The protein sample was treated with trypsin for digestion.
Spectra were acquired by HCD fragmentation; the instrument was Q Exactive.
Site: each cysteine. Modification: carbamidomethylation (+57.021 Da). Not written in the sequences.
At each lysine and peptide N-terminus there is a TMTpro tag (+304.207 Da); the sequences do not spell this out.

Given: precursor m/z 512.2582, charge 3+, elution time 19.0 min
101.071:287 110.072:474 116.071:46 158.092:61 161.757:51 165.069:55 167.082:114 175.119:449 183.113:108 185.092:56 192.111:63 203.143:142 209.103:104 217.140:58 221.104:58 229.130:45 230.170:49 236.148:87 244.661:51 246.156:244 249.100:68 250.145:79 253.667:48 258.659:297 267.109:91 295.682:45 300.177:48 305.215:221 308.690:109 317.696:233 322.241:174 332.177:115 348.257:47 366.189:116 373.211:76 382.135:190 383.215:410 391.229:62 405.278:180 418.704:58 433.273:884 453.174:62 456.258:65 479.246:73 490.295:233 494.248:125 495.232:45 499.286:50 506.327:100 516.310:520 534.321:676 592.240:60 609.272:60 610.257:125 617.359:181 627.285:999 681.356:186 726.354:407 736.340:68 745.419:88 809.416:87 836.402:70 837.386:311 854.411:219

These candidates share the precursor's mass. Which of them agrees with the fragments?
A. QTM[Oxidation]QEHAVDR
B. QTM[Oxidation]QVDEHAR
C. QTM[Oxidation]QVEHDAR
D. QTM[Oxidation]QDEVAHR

B (QTM[Oxidation]QVDEHAR). Matching b and y ions: 7 for A, 11 for B, 9 for C and 9 for D.

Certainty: confident, 99%
Peak annotations: 101.071: Imm-Q; 110.072: Imm-H; 158.092: y1-NH3; 175.119: y1; 192.111: y3(2+); 209.103: HA internal; 229.130: y2-NH3; 246.156: y2; 249.100: EH-H2O internal; 267.109: EH internal; 305.215: intact tag; 366.189: y3-NH3; 382.135: DEH internal; 383.215: y3; 405.278: a1; 418.704: y7-H2O(2+); 433.273: b1; 453.174: DEHA internal; 494.248: y4-H2O; 495.232: y4-NH3; 506.327: a2; 516.310: b2-H2O; 534.321: b2; 609.272: y5-H2O; 610.257: y5-NH3; 617.359: b3-CH4SO; 627.285: y5; 681.356: b3; 726.354: y6; 745.419: b4-CH4SO; 809.416: b4; 836.402: y7-H2O; 837.386: y7-NH3; 854.411: y7